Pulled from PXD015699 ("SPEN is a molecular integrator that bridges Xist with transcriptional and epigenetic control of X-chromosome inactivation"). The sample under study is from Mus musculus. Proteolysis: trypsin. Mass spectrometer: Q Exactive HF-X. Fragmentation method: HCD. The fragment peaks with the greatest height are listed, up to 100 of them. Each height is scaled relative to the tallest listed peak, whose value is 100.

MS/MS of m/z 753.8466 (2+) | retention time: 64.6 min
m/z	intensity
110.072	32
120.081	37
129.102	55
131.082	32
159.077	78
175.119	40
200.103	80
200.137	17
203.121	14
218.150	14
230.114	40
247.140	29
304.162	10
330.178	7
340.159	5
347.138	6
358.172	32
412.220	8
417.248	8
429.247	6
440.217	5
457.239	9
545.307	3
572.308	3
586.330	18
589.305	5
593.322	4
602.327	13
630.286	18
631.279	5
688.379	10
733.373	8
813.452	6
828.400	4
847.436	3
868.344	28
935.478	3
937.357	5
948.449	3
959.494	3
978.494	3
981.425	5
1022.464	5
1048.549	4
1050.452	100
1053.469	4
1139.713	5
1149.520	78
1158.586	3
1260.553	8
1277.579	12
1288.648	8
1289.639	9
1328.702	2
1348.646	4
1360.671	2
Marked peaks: nothing assigned
Sequence: not identified